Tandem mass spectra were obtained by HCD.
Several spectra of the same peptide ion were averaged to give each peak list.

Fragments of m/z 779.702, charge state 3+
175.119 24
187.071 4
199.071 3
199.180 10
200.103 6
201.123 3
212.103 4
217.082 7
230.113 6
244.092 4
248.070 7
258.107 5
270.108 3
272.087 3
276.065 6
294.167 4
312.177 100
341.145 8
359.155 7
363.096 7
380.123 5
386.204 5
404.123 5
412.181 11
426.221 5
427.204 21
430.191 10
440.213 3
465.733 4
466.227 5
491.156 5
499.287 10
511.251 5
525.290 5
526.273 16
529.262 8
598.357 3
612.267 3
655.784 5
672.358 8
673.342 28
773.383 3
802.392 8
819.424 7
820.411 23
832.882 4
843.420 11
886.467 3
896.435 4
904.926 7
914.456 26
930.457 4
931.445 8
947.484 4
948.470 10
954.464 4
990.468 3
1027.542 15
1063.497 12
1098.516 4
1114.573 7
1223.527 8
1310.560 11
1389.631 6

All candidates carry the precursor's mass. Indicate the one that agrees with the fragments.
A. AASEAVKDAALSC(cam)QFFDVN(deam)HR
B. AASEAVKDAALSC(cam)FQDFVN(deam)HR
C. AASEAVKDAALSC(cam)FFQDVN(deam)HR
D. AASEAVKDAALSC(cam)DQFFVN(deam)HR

Option: D; peptide: AASEAVKDAALSC(cam)DQFFVN(deam)HR.

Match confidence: 99%
Peak labels: 312.18 y2, 673.34 y5, 914.46 b10, 175.12 y1, 820.41 y6, 427.20 y3, 526.27 y4, 1027.54 b11, 1063.50 y8, 412.18 b5-H2O, 1310.56 y10, 843.42 b9, 948.47 y7, 430.19 b5, 529.26 b6, 931.45 y7-NH3, 1223.53 y9, 341.15 b4-H2O, 248.07 internal SC(cam), 217.08 internal SE, 363.10 internal SC(cam)D, 359.16 b4, 1114.57 b12, 904.93 y15^2+, 1389.63 b14, 276.07 internal C(cam)D, 230.11 b3, 404.12 internal C(cam)DQ, 511.25 b6-H2O, 491.16 internal SC(cam)DQ, 466.23 y7-NH3^2+, 258.11 internal DAA, 655.78 y10^2+, 386.20 internal KDAA, 244.09 internal DQ, 212.10 b3-H2O, 294.17 y2-H2O, 954.46 y16^2+, 187.07 internal DA, 832.88 b16^2+, 201.12 internal LS, 612.27 y9^2+, 199.07 internal SE-H2O, 886.47 a10